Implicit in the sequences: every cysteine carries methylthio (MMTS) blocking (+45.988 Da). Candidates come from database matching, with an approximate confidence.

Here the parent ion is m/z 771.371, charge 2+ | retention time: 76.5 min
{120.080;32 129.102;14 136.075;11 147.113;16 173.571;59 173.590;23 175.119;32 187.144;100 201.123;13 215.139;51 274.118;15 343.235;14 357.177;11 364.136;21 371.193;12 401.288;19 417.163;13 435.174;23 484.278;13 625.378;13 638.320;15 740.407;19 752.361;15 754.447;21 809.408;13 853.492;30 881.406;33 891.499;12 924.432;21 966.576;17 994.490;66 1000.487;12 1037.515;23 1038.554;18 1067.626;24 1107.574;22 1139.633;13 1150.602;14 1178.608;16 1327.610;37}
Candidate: TICAILENYQAEK
Certainty: 99%
Modifications: only the fixed ones
Chemical formula: C66H108N16O22S2
Theoretical neutral mass: 1540.7266 Da
Protein match: Serine--tRNA ligase, cytoplasmic (Sars1, P26638)
Location: 436-448
Stretches of unproven order: T1-I2, Y9-E12
Matched peaks:
129.102: y1-H2O
136.075: imm(Y)
147.113: y1
187.144: a2
215.139: b2
357.177: int(LEN)
364.136: b3
417.163: b4-H2O
435.174: b4
638.320: y5
752.361: y6
881.406: y7
994.490: y8
1107.574: y9
1178.608: y10
1327.610: y11

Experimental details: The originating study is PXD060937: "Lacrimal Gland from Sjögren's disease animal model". Sample from Mus musculus. The sample: material: lacrimal gland; strain: BALB/c; health: healthy control; time: 38 weeks of age; extract: urea lysate, S-Trap tryptic digest. Peptides were produced with trypsin as the protease. Acquisition details: instrument Orbitrap Fusion ETD, fragmentation HCD.